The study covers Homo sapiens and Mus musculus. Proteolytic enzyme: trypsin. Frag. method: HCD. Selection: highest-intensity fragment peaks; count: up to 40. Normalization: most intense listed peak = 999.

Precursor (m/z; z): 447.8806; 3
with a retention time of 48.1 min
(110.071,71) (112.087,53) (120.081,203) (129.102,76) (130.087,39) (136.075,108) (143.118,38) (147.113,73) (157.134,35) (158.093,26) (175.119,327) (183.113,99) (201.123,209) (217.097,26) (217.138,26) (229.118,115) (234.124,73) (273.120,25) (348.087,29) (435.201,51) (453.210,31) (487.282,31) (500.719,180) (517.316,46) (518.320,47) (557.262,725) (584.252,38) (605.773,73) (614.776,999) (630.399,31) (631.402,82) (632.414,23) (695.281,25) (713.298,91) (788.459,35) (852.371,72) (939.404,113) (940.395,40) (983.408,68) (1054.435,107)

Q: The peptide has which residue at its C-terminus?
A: R = arginine.

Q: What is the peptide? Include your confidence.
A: LDLMREMYDR (confidence 99%)

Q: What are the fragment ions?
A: 112.087 [imm. R-NH3], 136.075 [imm. Y], 158.093 [y1-NH3], 175.119 [y1], 201.123 [a2], 229.118 [b2], 273.120 [y2-NH3], 435.201 [y6++], 453.210 [y3], 500.719 [y7++], 557.262 [y8++], 584.252 [y4], 605.773 [y9-H2O++], 614.776 [y9++], 695.281 [y5-H2O], 713.298 [y5], 852.371 [y6-NH3], 983.408 [y7-NH3]